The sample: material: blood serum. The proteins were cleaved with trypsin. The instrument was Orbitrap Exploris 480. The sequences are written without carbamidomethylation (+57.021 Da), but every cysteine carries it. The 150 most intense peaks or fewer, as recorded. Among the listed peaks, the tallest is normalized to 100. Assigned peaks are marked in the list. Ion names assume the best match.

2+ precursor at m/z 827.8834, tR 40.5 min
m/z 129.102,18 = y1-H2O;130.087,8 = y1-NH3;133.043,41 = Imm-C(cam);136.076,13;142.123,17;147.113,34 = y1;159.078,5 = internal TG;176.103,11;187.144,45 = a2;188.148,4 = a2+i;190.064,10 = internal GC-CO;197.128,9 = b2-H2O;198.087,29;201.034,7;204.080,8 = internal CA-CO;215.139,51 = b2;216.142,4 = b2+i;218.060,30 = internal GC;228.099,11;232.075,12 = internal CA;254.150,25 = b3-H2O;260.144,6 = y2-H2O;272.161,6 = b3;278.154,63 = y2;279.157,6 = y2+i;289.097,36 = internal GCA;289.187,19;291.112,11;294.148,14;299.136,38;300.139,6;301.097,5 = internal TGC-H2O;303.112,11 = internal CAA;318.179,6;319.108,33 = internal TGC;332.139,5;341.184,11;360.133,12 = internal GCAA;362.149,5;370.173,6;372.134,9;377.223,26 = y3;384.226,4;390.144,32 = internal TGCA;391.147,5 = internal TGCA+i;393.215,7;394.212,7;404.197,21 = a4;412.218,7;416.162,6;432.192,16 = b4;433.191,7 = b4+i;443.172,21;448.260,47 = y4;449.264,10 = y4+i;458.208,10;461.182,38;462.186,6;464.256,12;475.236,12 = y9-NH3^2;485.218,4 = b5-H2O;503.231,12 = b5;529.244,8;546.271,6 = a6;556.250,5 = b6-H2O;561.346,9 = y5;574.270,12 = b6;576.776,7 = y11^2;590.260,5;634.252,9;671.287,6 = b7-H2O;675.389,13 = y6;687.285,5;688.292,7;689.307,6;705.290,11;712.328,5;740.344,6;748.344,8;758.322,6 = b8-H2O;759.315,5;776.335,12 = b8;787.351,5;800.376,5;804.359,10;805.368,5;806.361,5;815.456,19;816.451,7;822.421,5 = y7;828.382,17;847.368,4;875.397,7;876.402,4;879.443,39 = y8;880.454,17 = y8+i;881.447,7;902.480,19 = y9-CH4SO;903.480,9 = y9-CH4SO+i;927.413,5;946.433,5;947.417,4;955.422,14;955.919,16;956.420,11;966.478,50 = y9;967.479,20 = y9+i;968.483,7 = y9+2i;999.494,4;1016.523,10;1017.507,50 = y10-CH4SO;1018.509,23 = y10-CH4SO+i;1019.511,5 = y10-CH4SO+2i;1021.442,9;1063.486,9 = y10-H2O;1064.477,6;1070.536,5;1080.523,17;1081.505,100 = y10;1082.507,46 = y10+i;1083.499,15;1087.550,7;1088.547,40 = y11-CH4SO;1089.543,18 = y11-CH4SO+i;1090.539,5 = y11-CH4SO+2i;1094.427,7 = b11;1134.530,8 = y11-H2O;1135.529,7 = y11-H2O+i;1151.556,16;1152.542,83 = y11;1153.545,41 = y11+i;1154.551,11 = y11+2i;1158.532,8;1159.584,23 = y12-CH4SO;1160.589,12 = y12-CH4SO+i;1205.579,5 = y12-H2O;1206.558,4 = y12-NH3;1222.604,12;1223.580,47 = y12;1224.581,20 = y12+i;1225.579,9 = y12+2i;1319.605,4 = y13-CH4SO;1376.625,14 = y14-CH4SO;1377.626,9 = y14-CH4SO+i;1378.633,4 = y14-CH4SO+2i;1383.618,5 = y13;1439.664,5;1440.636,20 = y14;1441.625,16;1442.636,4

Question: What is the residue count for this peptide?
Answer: 16 residues.

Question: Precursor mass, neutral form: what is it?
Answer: With 1.00728 as the proton mass, (m/z − 1.00728) × 2 = 1653.752 Da.

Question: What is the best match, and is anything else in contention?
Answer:
  ITGCAAN(+0.98)SGM(+15.99)NIAVMK | almost certain

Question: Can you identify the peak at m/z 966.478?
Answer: Assignment for m/z 966.478: y9, i.e. the last 9 residues (SGMNIAVMK), charge 1+.